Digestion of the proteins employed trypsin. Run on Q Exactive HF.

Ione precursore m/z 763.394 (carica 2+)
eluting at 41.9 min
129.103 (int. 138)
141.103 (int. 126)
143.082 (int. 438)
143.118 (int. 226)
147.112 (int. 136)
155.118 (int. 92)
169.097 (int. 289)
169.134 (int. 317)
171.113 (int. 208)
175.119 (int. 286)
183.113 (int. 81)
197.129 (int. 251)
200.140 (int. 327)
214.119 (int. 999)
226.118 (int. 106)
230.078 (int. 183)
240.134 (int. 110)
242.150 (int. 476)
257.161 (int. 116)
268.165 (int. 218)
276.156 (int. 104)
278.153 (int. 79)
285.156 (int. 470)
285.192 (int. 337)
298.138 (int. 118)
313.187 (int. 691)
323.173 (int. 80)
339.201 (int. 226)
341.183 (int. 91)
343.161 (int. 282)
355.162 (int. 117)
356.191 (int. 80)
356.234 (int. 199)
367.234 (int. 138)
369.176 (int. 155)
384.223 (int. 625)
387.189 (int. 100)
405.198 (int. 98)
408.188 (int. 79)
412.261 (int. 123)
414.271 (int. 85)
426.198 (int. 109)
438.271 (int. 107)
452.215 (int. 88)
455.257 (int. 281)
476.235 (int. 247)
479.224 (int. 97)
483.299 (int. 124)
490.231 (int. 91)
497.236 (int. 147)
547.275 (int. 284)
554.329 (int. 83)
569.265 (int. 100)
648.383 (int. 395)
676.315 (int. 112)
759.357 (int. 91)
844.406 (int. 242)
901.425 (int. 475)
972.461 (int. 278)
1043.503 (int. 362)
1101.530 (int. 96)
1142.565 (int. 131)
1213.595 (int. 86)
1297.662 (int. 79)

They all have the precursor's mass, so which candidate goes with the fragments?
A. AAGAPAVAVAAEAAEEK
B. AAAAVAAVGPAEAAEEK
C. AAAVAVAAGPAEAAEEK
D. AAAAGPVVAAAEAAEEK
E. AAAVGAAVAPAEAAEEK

Answer: C
Matches among the b and y ions: 7 for A, 14 for B, 18 for C, 9 for D and 11 for E.

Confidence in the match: 0.99
Peak labels: 147.112 [y1] | 276.156 [y2] | 405.198 [y3] | 476.235 [y4] | 547.275 [y5] | 676.315 [y6] | 844.406 [y8] | 901.425 [y9] | 972.461 [y10] | 1043.503 [y11] | 1142.565 [y12] | 1213.595 [y13] | 143.082 [b2] | 214.119 [b3] | 313.187 [b4] | 384.223 [b5] | 483.299 [b6] | 554.329 [b7] | 129.103 [y1-H2O] | 387.189 [y3-H2O] | 285.192 [a4] | 141.103 [internal PA-CO] | 143.118 [internal AV-CO] | 169.097 [internal PA] | 171.113 [internal AV] | 226.118 [internal AGP] | 242.150 [internal AAV] | 298.138 [internal PAE] | 343.161 [internal AEAA] | 355.162 [internal GPAE] | 369.176 [internal PAEA]